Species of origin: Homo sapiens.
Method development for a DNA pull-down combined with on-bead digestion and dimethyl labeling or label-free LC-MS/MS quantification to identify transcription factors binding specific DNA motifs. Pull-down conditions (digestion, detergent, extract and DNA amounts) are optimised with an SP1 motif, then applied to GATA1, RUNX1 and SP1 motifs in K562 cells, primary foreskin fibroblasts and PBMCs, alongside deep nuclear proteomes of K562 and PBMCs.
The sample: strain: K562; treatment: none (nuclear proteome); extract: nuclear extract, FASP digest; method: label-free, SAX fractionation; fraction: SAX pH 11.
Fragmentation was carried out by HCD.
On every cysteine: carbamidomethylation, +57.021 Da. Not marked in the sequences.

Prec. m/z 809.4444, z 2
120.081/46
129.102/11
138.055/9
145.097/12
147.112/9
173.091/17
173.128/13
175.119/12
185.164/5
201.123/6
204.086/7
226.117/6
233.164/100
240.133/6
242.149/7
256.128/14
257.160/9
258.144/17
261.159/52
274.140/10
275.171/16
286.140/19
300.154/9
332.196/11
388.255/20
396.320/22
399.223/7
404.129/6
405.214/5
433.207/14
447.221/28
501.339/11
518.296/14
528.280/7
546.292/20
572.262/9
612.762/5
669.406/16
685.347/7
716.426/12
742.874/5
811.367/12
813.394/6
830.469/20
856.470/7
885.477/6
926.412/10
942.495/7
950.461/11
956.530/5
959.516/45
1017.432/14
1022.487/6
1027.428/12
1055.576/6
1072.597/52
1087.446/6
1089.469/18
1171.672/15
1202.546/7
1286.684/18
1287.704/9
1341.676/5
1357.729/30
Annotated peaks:
147.112	y1
275.171	y2
388.255	y3
501.339	y4
716.426	y6
830.469	y7
959.516	y8
1072.597	y9
1171.672	y10
1286.684	y11
1357.729	y12
261.159	b2
332.196	b3
447.221	b4
546.292	b5
129.102	y1-H2O
257.160	y2-H2O
258.144	y2-NH3
942.495	y8-NH3
1055.576	y9-NH3
528.280	b5-H2O
233.164	a2
518.296	a5
242.149	internal-QI
286.140	internal-ADV
300.154	internal-IAD
399.223	internal-IADV
120.081	imm. F
Rank 1: FIADVIENSQIIQK
Match confidence: 0.99
Formula: C73H120N18O23; Theoretical neutral mass: 1616.8774 Da; Error: -1.9 ppm; Bond coverage: 11 of 13; Source protein: Exosome complex component RRP43 (EXOSC8, Q96B26); Protein positions: 108-121; Taxon: Homo sapiens; Measured neutral mass: 1616.874 Da